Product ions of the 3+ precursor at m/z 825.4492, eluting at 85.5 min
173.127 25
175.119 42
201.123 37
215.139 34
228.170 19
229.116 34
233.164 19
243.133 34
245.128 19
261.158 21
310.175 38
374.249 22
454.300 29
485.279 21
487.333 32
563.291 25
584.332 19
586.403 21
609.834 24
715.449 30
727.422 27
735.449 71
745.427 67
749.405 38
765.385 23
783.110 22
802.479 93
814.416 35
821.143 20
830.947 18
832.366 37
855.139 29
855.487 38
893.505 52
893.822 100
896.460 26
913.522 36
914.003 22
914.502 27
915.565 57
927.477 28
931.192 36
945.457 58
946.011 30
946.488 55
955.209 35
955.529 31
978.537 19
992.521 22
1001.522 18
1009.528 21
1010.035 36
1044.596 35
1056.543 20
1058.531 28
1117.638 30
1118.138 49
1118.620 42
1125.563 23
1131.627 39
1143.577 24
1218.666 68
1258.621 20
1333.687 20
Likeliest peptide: LDVKQTELESLSSELSEVLKAR
Posterior probability: 99%
Modified residues: none
Matched intensity: 40%
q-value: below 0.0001
Source protein: Golgin subfamily A member 4 (GOLGA4, Q13439)
Residues: 679-700
Species: Homo sapiens
Order taken from the database: L1-D2, V3-K4, T6-E7, L8-E9, K20-A21
Peak labels:
mz,ion
175.119,y1
201.123,a2
229.116,b2
310.175,b3-18
374.249,y3
487.333,y4
563.291,b10-18(2+)
584.332,b5
586.403,y5
609.834,y11(2+)
715.449,y6
749.405,y20(3+)
802.479,y7
814.416,b7
830.947,y15(2+)
915.565,y8
946.011,y17(2+)
1001.522,y18-17(2+)
1010.035,y18(2+)
1044.596,y9
1056.543,b9
1125.563,b10-18
1131.627,y10
1143.577,b10
1218.666,y11

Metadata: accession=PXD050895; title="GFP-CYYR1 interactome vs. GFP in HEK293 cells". The sample comes from Homo sapiens. Sample conditions: strain: HEK293; material: cell lysate; extract: GFP-Trap affinity pull-down. Proteolysis: trypsin. Setup: Q Exactive HF-X, HCD.